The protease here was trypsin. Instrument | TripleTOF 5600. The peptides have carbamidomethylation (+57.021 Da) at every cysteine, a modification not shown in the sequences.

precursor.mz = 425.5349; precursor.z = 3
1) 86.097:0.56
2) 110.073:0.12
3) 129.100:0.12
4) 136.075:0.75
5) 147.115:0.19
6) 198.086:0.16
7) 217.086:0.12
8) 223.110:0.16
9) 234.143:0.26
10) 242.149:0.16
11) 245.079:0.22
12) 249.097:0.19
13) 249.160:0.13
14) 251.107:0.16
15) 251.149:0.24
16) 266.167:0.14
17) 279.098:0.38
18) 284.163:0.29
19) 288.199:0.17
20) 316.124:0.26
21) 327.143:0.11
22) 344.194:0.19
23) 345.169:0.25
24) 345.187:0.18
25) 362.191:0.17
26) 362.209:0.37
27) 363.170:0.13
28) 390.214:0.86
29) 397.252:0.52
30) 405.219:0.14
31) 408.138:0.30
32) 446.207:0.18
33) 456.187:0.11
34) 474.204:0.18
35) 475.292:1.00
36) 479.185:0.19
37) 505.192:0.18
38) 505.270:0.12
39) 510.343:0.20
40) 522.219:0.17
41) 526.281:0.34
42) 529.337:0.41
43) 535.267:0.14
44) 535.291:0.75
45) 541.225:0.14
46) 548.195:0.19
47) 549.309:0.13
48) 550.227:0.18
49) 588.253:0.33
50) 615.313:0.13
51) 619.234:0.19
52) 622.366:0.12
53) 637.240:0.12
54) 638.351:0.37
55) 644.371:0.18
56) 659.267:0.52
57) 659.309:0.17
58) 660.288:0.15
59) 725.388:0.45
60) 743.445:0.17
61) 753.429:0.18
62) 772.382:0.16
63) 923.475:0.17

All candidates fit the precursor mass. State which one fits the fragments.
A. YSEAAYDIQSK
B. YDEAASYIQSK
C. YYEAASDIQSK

It's B: YDEAASYIQSK. How many b and y ions match? 6 for A, 10 for B and 4 for C.

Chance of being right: 99%
Assignments:
imm(L/I): 86.097
imm(Y): 136.075
y1+: 147.115
y2+: 234.143
a2+: 251.107
b2+: 279.098
y3-H2O+: 344.194
y3+: 362.209
internal YIQ: 405.219
b3+: 408.138
y4+: 475.292
b4+: 479.185
b6-H2O+: 619.234
b6+: 637.240
y5+: 638.351
y6+: 725.388